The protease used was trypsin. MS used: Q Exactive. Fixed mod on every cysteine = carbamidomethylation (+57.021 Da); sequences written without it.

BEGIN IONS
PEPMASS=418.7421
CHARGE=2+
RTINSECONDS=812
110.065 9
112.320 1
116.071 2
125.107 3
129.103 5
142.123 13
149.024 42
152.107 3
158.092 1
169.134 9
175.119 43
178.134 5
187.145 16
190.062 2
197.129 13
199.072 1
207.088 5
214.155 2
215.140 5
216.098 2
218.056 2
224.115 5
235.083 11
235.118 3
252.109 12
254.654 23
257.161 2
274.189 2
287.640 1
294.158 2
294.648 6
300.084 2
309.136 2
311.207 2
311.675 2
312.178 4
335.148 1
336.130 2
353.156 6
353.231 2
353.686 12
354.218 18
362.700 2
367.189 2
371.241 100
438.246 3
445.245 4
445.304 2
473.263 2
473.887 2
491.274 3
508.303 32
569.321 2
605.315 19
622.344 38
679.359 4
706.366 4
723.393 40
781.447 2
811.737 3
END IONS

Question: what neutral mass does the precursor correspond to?
835.470 Da; that is (m/z − 1.00728) times 2.

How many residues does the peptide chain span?
7 residues in total.

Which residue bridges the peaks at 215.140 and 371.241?
Gap 156.101: arginine (R), residue mass 156.101.

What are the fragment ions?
{"175.12": "y_1", "622.34": "y_5", "311.68": "y_5^2", "723.39": "y_6", "215.14": "b_2", "371.24": "b_3", "158.09": "y_1-NH3", "605.32": "y_5-NH3", "706.37": "y_6-NH3", "353.69": "y_6-NH3^2", "197.13": "b_2-H2O", "353.23": "b_3-H2O", "354.22": "b_3-NH3", "187.15": "a_2"}

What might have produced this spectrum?
LTRGYAR
Estimated confidence: 85%
Not ruled out: anything else, 15%